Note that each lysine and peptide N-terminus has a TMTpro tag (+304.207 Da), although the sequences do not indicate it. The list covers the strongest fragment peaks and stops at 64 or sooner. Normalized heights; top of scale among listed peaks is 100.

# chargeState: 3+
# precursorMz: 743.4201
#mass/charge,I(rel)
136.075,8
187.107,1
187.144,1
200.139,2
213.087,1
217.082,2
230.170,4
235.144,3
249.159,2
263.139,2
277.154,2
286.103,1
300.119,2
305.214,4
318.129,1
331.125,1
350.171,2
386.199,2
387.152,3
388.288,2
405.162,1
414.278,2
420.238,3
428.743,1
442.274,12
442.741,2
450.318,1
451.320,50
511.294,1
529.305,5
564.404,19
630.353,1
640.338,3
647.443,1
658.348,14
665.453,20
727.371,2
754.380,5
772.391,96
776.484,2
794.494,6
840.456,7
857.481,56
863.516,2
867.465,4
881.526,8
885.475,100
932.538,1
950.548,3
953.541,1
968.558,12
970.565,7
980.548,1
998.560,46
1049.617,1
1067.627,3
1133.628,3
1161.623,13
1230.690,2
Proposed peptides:
* HSENILYVSSETIK - almost certain
Mods: only the fixed ones
Calculated mass: 2227.2345 Da
Precursor mass error: +1.8 ppm
Matched intensity: 94%
Backbone bonds with an ion: 13 of 13
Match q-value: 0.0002
Taxon: Mus musculus
Observed mass: 2227.238 Da
Order not fixed by the main ion series: none
Matched peaks:
136.075	immonium Y
187.107	internal VS
217.082	internal SE
235.144	internal YV-CO
249.159	internal LY-CO
263.139	internal YV
277.154	internal LY
300.119	internal SET-H2O
305.214	whole tag
318.129	internal SET
331.125	internal SEN
350.171	internal YVS
405.162	internal SSET
414.278	a1
442.274	b1
451.320	y1
511.294	b2-H2O
529.305	b2
564.404	y2
630.353	a3
640.338	b3-H2O
647.443	y3-H2O
658.348	b3
665.453	y3
754.380	b4-H2O
772.391	b4
776.484	y4-H2O
794.494	y4
857.481	a5
863.516	y5-H2O
867.465	b5-H2O
881.526	y5
885.475	b5
950.548	y6-H2O
968.558	y6
970.565	a6
980.548	b6-H2O
998.560	b6
1049.617	y7-H2O
1067.627	y7
1133.628	a7
1161.623	b7
1230.690	y8

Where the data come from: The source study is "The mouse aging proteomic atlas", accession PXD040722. The sample under study is from Mus musculus. Experimental condition: strain: C57BL/6J; genotype: wild type; mixed in run: ages 6, 15, 24 and 30 months. Protease: trypsin. The instrument was Orbitrap Fusion Lumos.